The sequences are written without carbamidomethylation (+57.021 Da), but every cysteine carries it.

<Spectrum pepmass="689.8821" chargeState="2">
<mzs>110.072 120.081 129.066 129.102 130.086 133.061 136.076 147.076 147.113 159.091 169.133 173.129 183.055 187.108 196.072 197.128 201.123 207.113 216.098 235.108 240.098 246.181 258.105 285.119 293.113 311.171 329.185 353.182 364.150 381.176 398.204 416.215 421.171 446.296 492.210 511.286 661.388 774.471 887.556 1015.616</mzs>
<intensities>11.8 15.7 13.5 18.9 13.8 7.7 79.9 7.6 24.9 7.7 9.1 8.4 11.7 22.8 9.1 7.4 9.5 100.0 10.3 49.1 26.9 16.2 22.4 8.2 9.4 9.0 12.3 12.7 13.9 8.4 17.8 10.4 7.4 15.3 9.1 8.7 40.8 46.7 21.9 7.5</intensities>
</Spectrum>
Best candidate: AYEQILSQSIVK (very high)
Modified residues: none; Calculated monoisotopic mass: 1377.7504 Da; Share of listed intensity explained: 70%; Bonds covered: 8 of 11; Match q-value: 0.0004; Residues the ladder does not order: A1-Y2, S7-Q8, S9-I10
Annotated peaks: 147.113 -> y1, 246.181 -> y2, 446.296 -> y4, 661.388 -> y6, 774.471 -> y7, 887.556 -> y8, 1015.616 -> y9, 235.108 -> b2, 364.150 -> b3, 492.210 -> b4, 129.102 -> y1-H2O, 130.086 -> y1-NH3, 207.113 -> a2, 173.129 -> int LS-CO, 201.123 -> int LS, 216.098 -> int SQ, 293.113 -> int YE, 311.171 -> int LSQ-H2O, 329.185 -> int LSQ, 416.215 -> int LSQS, 421.171 -> int YEQ, 136.076 -> immonium Y

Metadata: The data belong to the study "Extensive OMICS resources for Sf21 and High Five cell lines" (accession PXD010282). The study's record names Spodoptera frugiperda and Trichoplusia ni. Experimental condition: strain: Sf21; material: cells; extract: tryptic peptides, high pH reversed-phase prefractionated; method: MaxQuant Andromeda peak list, HCD FTMS. The protein sample was treated with trypsin for digestion. Fragment peaks have been charge-reduced to 1+ wherever their charge could be determined.